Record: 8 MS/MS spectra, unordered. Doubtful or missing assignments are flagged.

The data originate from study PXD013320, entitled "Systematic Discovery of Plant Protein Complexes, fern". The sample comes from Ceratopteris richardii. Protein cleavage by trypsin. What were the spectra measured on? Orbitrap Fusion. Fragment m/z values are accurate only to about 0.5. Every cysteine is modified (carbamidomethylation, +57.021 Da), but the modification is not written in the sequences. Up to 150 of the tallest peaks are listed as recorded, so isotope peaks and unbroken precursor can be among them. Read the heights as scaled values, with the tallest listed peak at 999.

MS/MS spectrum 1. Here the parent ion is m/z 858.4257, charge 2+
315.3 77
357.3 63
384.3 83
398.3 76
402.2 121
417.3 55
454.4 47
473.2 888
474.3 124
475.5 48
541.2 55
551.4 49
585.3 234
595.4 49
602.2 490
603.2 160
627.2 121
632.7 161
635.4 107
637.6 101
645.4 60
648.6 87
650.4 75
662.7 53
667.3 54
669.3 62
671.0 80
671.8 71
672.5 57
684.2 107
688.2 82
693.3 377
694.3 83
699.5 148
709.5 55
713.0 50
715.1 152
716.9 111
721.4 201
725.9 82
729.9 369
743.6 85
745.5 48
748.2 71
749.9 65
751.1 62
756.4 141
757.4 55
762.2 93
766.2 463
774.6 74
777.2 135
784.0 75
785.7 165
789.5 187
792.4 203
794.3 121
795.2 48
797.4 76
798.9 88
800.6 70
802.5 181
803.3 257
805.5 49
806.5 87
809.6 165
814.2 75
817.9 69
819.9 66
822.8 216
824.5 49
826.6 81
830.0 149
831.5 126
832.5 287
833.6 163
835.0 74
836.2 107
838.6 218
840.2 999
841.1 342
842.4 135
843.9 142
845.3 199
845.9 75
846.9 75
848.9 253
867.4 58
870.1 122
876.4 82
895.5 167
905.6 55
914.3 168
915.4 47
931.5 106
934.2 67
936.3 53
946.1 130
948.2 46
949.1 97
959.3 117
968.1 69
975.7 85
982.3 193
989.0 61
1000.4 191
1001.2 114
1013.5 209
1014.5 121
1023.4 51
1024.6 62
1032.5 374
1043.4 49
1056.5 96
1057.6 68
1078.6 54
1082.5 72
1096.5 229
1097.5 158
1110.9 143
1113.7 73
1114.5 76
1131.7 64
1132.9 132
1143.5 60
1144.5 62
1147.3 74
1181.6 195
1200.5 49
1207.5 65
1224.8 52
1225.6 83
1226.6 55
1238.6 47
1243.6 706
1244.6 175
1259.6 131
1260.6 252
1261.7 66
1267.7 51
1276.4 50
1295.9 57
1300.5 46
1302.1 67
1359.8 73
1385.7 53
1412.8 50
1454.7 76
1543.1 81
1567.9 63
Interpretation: VADAVEVTESLEPNSR (prob. 0.99)
Residues whose order the peaks leave open: V1-A4, S10-L11, P13-N14, S15-R16
Fragment annotation: 357.3: b4; 473.2: y4; 474.3: y4 isotope; 585.3: b6; 602.2: y5; 603.2: y5 isotope; 802.5: y7; 931.5: y8; 1032.5: y9; 1096.5: b11-H2O; 1097.5: b11-H2O isotope; 1225.6: b12-H2O; 1226.6: b12-H2O isotope; 1243.6: b12; 1244.6: b12 isotope; 1260.6: y11; 1261.7: y11 isotope; 1412.8: y13-H2O; 1454.7: b14

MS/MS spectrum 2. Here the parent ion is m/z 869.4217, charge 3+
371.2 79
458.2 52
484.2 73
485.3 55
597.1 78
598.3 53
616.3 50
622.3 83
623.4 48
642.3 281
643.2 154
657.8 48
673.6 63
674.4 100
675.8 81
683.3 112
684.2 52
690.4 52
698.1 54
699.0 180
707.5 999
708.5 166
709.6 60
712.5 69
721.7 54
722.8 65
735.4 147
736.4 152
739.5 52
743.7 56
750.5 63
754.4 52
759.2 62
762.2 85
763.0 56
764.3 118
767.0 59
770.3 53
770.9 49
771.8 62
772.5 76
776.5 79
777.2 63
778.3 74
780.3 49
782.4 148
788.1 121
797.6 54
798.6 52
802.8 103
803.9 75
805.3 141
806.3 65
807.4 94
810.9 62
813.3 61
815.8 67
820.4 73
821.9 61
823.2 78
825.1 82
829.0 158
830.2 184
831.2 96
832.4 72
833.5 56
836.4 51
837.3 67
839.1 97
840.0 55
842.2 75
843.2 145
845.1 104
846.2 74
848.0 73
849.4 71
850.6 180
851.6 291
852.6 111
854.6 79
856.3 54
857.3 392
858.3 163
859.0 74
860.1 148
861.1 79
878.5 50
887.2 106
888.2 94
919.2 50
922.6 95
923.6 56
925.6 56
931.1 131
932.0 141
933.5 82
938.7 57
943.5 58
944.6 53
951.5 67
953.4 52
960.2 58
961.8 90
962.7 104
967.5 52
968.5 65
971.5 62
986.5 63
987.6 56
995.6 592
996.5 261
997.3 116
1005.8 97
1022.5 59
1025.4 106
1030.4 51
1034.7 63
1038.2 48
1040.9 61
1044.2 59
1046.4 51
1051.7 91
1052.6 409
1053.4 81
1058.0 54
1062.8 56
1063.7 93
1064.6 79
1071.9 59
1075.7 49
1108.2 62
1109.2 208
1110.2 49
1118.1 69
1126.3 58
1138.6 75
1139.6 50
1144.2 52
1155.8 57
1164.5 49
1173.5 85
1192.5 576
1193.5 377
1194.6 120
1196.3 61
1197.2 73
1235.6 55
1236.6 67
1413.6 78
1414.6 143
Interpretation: ISVHVLEDGLEPGDNSLFSNSTM[Oxidation]K as its M+1 isotope (prob. 0.60)
Fragment annotation: 683.3: y6; 684.2: y6 isotope; 707.5: y13++; 830.2: y7; 831.2: y7 isotope; 857.3: y16++; 943.5: y8; 1005.8: b19++; 1030.4: y9; 1063.7: b10; 1064.6: b10 isotope; 1192.5: b11; 1193.5: b11 isotope; 1413.6: y13

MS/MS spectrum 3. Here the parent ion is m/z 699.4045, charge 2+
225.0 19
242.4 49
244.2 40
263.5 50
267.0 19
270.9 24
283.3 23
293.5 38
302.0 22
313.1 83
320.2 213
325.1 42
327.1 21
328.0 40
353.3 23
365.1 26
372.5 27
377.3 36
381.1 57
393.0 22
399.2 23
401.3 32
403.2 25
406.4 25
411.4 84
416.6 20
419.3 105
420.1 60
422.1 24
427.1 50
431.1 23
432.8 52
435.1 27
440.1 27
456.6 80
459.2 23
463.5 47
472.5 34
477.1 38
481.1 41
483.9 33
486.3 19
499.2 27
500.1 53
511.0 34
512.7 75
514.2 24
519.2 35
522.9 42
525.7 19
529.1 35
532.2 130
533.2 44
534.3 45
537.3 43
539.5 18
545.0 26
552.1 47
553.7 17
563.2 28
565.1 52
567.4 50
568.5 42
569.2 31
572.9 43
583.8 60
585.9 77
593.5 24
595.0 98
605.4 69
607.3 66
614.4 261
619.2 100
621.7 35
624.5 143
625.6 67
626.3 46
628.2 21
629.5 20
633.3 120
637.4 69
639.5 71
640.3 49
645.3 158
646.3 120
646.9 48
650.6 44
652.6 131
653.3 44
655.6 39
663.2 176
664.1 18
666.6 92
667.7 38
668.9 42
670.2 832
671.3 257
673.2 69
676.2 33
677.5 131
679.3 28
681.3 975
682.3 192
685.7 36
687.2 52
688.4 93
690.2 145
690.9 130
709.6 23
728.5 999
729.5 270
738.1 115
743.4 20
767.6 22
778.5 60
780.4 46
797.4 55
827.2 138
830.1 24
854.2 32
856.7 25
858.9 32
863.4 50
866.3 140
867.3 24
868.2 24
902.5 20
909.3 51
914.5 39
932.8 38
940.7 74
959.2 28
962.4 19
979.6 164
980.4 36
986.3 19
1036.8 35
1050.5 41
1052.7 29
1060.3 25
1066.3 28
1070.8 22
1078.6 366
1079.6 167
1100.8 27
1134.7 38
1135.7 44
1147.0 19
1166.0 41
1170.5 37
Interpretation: ALGIDTVPVLVGPF (prob. 0.99)
Residues whose order the peaks leave open: A1-T6, P8-V9, P13-F14
Fragment annotation: 320.2: y3; 327.1: a4; 419.3: y4; 532.2: y5; 533.2: y5 isotope; 670.2: b7; 671.3: b7 isotope; 690.2: precursor-H2O++; 728.5: y7; 729.5: y7 isotope; 827.2: y8; 866.3: b9; 867.3: b9 isotope; 979.6: b10; 980.4: b10 isotope; 1078.6: b11; 1079.6: b11 isotope; 1135.7: b12

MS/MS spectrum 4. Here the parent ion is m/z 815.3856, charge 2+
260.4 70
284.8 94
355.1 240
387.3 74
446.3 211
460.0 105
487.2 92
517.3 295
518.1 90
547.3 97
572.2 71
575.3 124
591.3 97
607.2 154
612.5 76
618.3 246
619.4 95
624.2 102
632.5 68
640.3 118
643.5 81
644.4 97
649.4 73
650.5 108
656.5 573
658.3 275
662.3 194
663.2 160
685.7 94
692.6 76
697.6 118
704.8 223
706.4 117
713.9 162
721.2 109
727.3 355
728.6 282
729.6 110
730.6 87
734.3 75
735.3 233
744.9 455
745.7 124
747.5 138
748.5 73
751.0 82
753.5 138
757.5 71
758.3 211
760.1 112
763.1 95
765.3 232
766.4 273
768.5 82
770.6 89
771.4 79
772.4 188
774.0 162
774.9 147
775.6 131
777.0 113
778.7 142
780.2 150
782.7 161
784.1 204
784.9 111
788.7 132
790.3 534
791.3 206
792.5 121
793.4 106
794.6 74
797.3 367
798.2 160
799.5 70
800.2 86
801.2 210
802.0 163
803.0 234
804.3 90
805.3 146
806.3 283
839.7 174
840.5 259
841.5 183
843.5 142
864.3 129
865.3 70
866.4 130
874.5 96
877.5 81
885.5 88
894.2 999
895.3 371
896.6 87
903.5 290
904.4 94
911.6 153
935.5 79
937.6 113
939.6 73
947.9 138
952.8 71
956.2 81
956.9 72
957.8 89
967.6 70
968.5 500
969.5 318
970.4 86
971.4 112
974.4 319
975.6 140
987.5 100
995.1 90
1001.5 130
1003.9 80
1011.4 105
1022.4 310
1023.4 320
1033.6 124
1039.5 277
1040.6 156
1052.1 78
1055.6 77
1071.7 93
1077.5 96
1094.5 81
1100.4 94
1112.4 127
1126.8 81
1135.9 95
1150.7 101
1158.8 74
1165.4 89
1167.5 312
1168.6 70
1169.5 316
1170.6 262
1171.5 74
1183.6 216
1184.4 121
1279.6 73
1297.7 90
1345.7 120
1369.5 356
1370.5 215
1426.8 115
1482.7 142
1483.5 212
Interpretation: SDEQFQEFTAWLK as its M+1 isotope (prob. 0.99)
Residues whose order the peaks leave open: S1-E3, L12-K13
Fragment annotation: 446.3: y3; 460.0: b4; 517.3: y4; 518.1: y4 isotope; 607.2: b5; 618.3: y5; 619.4: y5 isotope; 649.4: y10++; 735.3: b6; 765.3: y6; 864.3: b7; 865.3: b7 isotope; 894.2: y7; 895.3: y7 isotope; 1011.4: b8; 1022.4: y8; 1112.4: b9; 1165.4: b10-H2O; 1169.5: y9; 1170.6: y9 isotope; 1279.6: y10-H2O; 1369.5: b11; 1370.5: b11 isotope

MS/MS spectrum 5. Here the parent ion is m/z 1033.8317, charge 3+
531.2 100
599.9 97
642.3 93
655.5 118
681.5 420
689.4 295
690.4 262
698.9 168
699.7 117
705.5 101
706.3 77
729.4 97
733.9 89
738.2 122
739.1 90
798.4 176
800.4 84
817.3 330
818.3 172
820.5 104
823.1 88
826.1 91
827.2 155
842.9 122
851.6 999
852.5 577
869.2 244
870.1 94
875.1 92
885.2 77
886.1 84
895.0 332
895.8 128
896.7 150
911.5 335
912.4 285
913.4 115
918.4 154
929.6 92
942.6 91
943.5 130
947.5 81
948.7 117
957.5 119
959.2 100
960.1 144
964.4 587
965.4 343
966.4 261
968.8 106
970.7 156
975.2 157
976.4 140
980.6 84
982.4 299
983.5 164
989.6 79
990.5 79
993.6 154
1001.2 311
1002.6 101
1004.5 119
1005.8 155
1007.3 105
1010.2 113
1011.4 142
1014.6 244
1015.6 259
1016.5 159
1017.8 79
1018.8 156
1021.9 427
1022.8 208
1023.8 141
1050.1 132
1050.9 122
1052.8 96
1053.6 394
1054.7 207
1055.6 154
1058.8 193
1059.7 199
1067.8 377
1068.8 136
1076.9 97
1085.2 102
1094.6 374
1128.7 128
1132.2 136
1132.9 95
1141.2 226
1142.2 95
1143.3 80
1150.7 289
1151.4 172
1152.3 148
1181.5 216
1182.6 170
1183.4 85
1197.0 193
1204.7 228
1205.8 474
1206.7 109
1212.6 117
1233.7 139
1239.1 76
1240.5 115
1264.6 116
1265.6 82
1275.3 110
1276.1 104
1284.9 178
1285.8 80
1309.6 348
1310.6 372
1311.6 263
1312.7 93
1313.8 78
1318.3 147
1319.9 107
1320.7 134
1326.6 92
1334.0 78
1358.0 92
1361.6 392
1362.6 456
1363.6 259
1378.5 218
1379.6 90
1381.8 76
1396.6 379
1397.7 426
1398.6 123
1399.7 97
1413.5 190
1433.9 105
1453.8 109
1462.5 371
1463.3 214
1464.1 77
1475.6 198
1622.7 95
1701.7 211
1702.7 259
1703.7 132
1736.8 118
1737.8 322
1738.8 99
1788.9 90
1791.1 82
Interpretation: HEGFVEVLAAQQSPENPNWFQGTADAVR as its M+2 isotope (prob. 0.70); alternatively HEGFVEVLAAQ[Deamidated]QSPENPNWFQGTADAVR as its M+1 isotope (prob. 0.10); alternatively HEGFVEVLAAQQ[Deamidated]SPENPNWFQGTADAVR as its M+1 isotope (prob. 0.10)
Either deamidation, or the instrument picked a heavier isotope.
Fragment annotation (best match): 531.2: y5; 655.5: b12++; 681.5: y12++; 689.4: y7; 698.9: b13++; 798.4: b7; 800.4: y8-NH3; 817.3: y8; 818.3: y8 isotope; 851.6: y15++; 895.0: y16++; 911.5: b8; 964.4: y9; 965.4: y9 isotope; 982.4: b9; 983.5: b9 isotope; 1053.6: b10; 1054.7: b10 isotope; 1067.8: b19++; 1141.2: b20++; 1150.7: y21++; 1181.5: b11; 1182.6: b11 isotope; 1233.7: b22++; 1264.6: y11; 1265.6: y11 isotope; 1309.6: b12; 1310.6: b24-H2O++; 1361.6: y12; 1396.6: b13; 1462.5: b27++; 1475.6: y13; 1622.7: b15; 1701.7: y15; 1702.7: y15 isotope; 1736.8: b16; 1788.9: y16

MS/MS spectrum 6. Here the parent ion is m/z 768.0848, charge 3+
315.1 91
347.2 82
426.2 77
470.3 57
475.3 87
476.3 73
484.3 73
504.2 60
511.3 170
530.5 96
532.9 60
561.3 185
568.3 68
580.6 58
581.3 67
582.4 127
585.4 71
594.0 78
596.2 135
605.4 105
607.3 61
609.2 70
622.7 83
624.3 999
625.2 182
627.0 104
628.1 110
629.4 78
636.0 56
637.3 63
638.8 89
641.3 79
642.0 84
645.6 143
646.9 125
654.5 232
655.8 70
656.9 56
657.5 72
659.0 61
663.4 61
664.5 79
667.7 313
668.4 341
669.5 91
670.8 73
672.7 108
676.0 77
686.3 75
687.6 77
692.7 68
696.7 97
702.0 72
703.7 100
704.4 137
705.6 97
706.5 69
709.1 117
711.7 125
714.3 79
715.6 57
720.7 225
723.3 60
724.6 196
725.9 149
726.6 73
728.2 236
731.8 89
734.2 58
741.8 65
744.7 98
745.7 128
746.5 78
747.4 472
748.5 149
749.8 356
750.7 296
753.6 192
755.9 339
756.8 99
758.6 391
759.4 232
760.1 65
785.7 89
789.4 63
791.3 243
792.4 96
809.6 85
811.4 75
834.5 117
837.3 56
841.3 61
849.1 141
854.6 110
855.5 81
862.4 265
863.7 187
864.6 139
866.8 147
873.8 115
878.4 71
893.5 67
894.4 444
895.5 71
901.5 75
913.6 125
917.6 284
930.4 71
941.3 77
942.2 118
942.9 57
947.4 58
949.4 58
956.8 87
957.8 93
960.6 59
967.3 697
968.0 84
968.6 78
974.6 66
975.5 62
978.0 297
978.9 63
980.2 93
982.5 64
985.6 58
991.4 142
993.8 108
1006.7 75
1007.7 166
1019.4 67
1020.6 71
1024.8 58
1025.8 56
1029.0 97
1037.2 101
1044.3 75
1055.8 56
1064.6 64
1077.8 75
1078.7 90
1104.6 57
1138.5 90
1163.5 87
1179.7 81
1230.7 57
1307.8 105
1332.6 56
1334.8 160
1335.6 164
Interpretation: GLGSSKPVQLPVFEASDLESLK as its M+1 isotope (prob. 0.99)
Residues whose order the peaks leave open: G1-S4, S5-Q9, D17-L18, S20-K22
Fragment annotation: 315.1: b4; 347.2: y3; 582.4: b12++; 667.7: y12++; 704.4: y6; 724.6: y13++; 747.4: b15-NH3++ or b15-H2O++; 755.9: b15++; 791.3: y7; 792.4: y7 isotope; 862.4: y8; 913.6: b18++; 967.3: b10; 978.0: b19++; 991.4: y9; 1064.6: b11; 1138.5: y10; 1163.5: b12; 1334.8: y12; 1335.6: y12 isotope

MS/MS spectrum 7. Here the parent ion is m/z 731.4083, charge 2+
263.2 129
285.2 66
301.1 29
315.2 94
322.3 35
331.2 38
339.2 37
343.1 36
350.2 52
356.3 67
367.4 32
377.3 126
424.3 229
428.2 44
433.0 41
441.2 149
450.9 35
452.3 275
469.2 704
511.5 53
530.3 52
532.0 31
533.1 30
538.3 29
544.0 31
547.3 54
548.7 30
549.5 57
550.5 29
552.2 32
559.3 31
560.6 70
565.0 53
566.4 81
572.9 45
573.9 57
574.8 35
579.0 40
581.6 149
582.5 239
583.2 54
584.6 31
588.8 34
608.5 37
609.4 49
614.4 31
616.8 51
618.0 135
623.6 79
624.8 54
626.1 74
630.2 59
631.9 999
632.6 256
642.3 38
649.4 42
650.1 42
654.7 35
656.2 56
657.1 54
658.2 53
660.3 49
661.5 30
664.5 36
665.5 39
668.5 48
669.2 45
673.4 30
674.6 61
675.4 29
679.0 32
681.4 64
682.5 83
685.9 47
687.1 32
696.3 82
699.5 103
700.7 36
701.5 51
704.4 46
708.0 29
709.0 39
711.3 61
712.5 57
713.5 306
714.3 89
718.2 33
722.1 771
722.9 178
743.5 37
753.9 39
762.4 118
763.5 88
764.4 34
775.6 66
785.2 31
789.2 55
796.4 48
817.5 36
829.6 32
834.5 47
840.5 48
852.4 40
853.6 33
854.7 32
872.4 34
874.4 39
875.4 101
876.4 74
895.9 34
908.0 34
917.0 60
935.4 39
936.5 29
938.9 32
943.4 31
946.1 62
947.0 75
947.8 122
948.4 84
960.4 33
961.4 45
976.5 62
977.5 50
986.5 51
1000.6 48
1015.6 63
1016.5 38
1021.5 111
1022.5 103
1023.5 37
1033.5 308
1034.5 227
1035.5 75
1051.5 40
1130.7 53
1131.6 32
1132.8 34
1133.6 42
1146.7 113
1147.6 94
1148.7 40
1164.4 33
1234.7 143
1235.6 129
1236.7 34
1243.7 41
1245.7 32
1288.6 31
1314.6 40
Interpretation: TNVLGTLNM[Oxidation]LGLAK as its M+1 isotope (prob. 0.90)
Residues whose order the peaks leave open: T1-N2, N8-M9, L10-G11
Fragment annotation: 315.2: b3; 331.2: y3; 428.2: b4; 681.4: b7-H2O; 699.5: b7; 722.1: precursor-H2O++; 762.4: y7; 796.4: b8-NH3; 875.4: y8; 943.4: b9-NH3; 960.4: b9; 976.5: y9; 1033.5: y10; 1034.5: y10 isotope; 1146.7: y11; 1147.6: y11 isotope; 1243.7: b12; 1245.7: y12; 1314.6: b13

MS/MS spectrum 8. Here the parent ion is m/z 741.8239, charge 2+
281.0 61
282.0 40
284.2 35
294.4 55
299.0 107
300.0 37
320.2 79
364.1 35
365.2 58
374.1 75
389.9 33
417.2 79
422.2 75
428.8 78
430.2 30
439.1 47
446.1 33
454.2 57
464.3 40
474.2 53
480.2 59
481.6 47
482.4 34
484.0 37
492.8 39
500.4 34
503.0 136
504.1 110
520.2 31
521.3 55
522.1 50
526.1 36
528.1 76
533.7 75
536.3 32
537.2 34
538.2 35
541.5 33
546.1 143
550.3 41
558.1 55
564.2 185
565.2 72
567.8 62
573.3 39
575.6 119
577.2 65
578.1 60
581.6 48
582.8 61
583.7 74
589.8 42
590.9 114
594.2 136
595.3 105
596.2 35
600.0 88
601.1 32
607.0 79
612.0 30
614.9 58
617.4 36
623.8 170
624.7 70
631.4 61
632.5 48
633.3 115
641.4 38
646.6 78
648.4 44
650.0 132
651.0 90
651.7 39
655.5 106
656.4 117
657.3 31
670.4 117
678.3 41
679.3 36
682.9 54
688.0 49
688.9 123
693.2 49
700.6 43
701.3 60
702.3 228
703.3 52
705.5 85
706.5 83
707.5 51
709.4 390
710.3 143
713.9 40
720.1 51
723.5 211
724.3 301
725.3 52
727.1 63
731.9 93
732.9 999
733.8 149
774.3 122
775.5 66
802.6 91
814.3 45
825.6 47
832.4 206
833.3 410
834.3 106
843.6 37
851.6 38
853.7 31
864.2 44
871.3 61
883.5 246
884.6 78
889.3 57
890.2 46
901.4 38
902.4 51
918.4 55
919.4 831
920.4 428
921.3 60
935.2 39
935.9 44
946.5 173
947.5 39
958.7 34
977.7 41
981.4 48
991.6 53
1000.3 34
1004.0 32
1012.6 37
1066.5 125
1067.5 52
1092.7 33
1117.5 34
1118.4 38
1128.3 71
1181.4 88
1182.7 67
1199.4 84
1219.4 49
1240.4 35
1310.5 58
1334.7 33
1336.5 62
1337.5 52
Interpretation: ATEDM[Oxidation]PLDNDAFK (prob. 0.99)
Residues whose order the peaks leave open: A1-T2, P6-L7, A11-F12
Fragment annotation: 284.2: b3-H2O; 365.2: y3; 417.2: b4; 480.2: y4; 546.1: b5-H2O; 564.2: b5; 565.2: b5 isotope; 594.2: y5; 633.3: a6; 709.4: y6; 710.3: y6 isotope; 732.9: precursor-H2O++; 774.3: b7; 775.5: b7 isotope; 871.3: b8-H2O; 889.3: b8; 901.4: y8-H2O; 902.4: y8-NH3; 919.4: y8; 920.4: y8 isotope; 1066.5: y9; 1067.5: y9 isotope; 1118.4: b10; 1181.4: y10; 1310.5: y11; 1336.5: b12; 1337.5: b12 isotope